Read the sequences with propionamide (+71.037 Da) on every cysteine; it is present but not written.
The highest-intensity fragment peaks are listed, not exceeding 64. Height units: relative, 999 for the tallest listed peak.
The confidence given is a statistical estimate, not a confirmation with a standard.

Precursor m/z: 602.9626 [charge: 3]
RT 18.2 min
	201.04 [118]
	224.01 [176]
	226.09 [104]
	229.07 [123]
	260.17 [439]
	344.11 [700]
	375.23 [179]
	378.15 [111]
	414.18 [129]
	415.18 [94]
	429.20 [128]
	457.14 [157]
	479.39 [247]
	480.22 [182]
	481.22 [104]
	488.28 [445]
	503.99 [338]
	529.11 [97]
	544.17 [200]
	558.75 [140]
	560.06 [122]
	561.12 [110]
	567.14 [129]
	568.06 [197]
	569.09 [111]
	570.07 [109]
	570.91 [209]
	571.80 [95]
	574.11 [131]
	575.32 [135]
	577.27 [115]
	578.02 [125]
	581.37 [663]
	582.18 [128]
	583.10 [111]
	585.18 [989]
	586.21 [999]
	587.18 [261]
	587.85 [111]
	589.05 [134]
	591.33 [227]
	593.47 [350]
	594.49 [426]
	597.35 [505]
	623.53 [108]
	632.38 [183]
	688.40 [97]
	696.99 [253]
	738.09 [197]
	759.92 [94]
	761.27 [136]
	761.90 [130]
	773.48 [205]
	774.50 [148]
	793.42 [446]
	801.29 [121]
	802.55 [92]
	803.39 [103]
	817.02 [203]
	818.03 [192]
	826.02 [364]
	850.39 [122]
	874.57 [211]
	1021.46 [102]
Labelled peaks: 593.47 [y(5)], 850.39 [y(7) +QE], 503.99 [y(8) 2+ +R], 632.38 [y(10) 2+ +QE], 696.99 [y(11) 2+ +E], 761.27 [y(12) 2+ +E], 826.02 [y(13) 2+ +E], 544.17 [b(4)], 801.29 [b(6) +QE], 479.39 [b(7) 2+ +R], 738.09 [b(11) 2+], 773.48 [b(12) 2+ +A], 575.32 [y(5)-H2O], 817.02 [b(13) 2+ or y(13)-H2O 2+], 597.35 [prec-H2O 3+]
Likeliest peptide: REEEQERQELFASR, 99%
Mods: none | Chemical formula: C74H119N25O28 | Backbone bonds with an ion: 9 of 13 | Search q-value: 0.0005 | Measured neutral mass: 1805.866 Da | Order not shown by the fragments: Q5-E6, Q8-E9, L10-F11, S13-R14

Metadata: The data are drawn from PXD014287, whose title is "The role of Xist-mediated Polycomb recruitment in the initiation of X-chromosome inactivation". The sample was sourced from Mus musculus. The study asks how Xist RNA repeat regions recruit Polycomb complexes during the start of X-chromosome loss of activity, using Xist-inducible mutants in male mouse embryonic stem cells. ChIRP-MS captured the proteins bound to full-length Xist and to Xist lacking the B and C repeats after doxycycline induction at day 3 of differentiation, with uninduced full-length cells as the negative control. Only one run, the ΔB+C induced sample, is deposited here. Sample conditions: strain: male embryonic stem cells, Xist-TetOP; material: differentiating embryonic stem cells; treatment: doxycycline (Xist induction); dose: 1.5 µg/ml; time: day 3 of differentiation; medium: LIF withdrawal differentiation medium (DMEM, 10% FBS); extract: Xist ChIRP pull-down, SDS-PAGE separated. Digestion of the proteins employed trypsin. MS used: LTQ Orbitrap Velos. Fragment tolerance: 0.5 m/z.